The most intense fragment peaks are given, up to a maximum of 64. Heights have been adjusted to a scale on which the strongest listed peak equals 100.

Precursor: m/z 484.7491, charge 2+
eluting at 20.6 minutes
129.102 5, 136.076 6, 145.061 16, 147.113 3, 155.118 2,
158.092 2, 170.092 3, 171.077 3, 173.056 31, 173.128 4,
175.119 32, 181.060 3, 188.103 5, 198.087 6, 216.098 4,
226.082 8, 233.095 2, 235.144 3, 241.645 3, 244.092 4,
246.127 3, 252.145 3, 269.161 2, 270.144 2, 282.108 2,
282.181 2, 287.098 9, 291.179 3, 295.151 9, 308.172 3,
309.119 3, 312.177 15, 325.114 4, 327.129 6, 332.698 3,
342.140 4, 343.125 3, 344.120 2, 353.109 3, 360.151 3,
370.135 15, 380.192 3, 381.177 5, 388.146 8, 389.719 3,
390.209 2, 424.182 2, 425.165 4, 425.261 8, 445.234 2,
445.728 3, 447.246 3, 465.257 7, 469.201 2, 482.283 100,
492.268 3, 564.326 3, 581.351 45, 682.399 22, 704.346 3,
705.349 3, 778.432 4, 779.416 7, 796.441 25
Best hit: (carb)-ENTVGLHR
Confidence: near certain
Modified residues: carbamylation on the N-terminus; Molecular formula: C39H65N15O14; Precursor mass error: +0.1 ppm; Bonds covered: 7 of 7; From protein: Mitochondrial-processing peptidase subunit alpha (PMPCA, Q10713); Organism: Homo sapiens; Observed mass: 967.484 Da; Stretches of unproven order: none
Assigned peaks: 145.061 [a1] | 158.092 [y1-NH3] | 173.056 [b1] | 175.119 [y1] | 188.103 [int NT-CO] | 198.087 [int NT-H2O] | 216.098 [int NT] | 241.645 [y4²⁺] | 287.098 [b2] | 291.179 [y5²⁺] | 295.151 [y2-NH3] | 308.172 [int GLH] | 312.177 [y2] | 332.698 [y6-H2O²⁺] | 360.151 [a3] | 370.135 [b3-H2O] | 388.146 [b3] | 389.719 [y7-H2O²⁺] | 390.209 [y7-NH3²⁺] | 425.261 [y3] | 465.257 [y4-NH3] | 469.201 [b4-H2O] | 482.283 [y4] | 564.326 [y5-NH3] | 581.351 [y5] | 682.399 [y6] | 778.432 [y7-H2O] | 779.416 [y7-NH3] | 796.441 [y7]

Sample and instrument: The sample was taken from Homo sapiens. Proteins were digested with trypsin. The technique used to fragment the peptides was HCD.